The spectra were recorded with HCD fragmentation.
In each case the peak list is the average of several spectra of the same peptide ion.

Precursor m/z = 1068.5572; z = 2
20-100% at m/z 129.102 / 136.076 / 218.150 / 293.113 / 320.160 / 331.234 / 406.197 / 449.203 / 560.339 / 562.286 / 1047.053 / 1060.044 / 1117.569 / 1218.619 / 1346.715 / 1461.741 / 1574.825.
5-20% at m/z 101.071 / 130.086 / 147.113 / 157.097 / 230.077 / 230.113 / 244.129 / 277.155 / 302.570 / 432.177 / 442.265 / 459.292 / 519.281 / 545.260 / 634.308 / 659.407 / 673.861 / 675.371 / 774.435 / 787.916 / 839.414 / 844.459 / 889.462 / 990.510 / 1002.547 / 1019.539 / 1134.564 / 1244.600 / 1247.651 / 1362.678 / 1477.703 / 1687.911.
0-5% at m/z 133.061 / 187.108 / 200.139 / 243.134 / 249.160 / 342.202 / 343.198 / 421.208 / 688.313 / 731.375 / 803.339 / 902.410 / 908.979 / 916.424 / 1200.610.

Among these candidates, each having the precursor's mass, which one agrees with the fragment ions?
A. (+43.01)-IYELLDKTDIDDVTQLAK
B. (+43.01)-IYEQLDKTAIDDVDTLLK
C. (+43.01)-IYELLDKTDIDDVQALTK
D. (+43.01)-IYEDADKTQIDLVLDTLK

A.

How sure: almost certain
Identified fragments:
101.071: imm Q
129.102: a1
130.086: y1-NH3
136.076: imm Y
147.113: y1
157.097: b1
200.139: y2-H2O
218.150: y2
230.113: TQ internal
243.134: EL internal
244.129: DK internal
293.113: YE internal
320.160: b2
331.234: y3
342.202: LLD internal
343.198: TQL internal
406.197: YEL internal
421.208: a3
442.265: y4-NH3
449.203: b3
459.292: y4
519.281: YELL internal
560.339: y5
562.286: b4
659.407: y6
673.861: y12++
675.371: b5
731.375: y13++
774.435: y7
787.916: y14++
839.414: b14++
844.459: y15++
889.462: y8
908.979: y16++
990.510: y17++
1002.547: y9
1019.539: b8
1060.044: p-NH3++
1117.569: y10
1134.564: b9
1200.610: y11-H2O
1218.619: y11
1247.651: b10
1346.715: y12
1362.678: b11
1461.741: y13
1477.703: b12
1574.825: y14
1687.911: y15